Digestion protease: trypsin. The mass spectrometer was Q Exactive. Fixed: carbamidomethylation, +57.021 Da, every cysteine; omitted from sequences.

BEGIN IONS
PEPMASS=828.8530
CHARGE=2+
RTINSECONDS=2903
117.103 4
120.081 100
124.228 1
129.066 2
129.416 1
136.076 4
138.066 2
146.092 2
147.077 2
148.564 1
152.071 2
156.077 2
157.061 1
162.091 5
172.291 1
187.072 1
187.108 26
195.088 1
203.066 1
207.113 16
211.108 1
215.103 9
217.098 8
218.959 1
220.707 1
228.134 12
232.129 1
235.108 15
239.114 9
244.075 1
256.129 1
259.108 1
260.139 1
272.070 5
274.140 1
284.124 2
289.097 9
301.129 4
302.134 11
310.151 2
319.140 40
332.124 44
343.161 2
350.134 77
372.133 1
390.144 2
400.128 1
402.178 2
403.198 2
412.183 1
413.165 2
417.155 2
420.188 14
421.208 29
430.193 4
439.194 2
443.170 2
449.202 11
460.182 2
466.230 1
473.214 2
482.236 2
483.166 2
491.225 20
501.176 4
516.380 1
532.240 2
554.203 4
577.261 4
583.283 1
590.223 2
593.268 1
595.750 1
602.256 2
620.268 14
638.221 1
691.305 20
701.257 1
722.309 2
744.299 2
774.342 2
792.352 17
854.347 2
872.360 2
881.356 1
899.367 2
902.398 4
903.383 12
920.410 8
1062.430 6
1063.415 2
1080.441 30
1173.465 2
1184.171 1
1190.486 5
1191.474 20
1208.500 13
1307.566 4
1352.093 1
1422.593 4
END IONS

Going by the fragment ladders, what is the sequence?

With a charge of 2+, the precursor at m/z 828.8530 amounts to 1655.691 Da as a neutral molecule.

y series, C-terminal end first, starting from the mass of water plus a proton (19.018):
y2 319.140: +300.122 = a gap that fits H + Y, or N + W (order open)
y3 420.188: +101.048 = T
y4 491.225: +71.037 = A
y5 620.268: +129.043 = E
y6 691.305: +71.037 = A
y7 792.352: +101.047 = T
y8 920.410: +128.058 = Q
y9 1080.441: +160.031 = C(+57.02)
y10 1208.500: +128.059 = Q
y11 1307.566: +99.066 = V
y12 1422.593: +115.027 = D
The last y ion falls 234.11 short of MH+, which corresponds to a gap that fits A + Y, or F + S, or H + P (order open)

The b series goes from the N-terminus, and its starting value is a proton (1.007):
b2 235.108: +234.101 = a gap that fits A + Y, or F + S, or H + P (order open)
b3 350.134: +115.026 = D
b4 449.202: +99.068 = V
b5 577.261: +128.059 = Q

Partial sequence: {234.101}DVQCQTAEAT{300.122}.

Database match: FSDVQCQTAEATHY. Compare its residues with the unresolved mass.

Gap 234.101 -> FS (234.100)
Gap 300.122 -> HY (300.122)
Calculated mass 1655.689 Da; observed 1655.691 Da.

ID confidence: very high
Ions assigned:
- immonium F, 120.08
- immonium Y, 136.08
- int(DV-CO), 187.11
- int(SD), 203.07
- a2, 207.11
- int(DV), 215.10
- b2-H2O, 217.10
- int(VQ), 228.13
- b2, 235.11
- int(TH), 239.11
- int(SDV-H2O), 284.12
- int(QC), 289.10
- y2-H2O, 301.13
- int(SDV), 302.13
- int(ATH), 310.15
- y2, 319.14
- b3-H2O, 332.12
- int(DVQ), 343.16
- b3, 350.13
- int(CQT-H2O), 372.13
- int(CQT), 390.14
- y3-H2O, 402.18
- int(QCQ), 417.16
- y3, 420.19
- a4, 421.21
- int(SDVQ), 430.19
- int(EATH), 439.19
- b4, 449.20
- y4-H2O, 473.21
- y4, 491.23
- b5, 577.26
- y10-H2O++, 595.75
- y5-H2O, 602.26
- y5, 620.27
- y6, 691.31
- y7-H2O, 774.34
- y7, 792.35
- y8-H2O, 902.40
- y8-NH3, 903.38
- y8, 920.41
- y9-H2O, 1062.43
- y9-NH3, 1063.42
- y9, 1080.44
- y10-H2O, 1190.49
- y10-NH3, 1191.47
- y10, 1208.50
- y11, 1307.57
- y12, 1422.59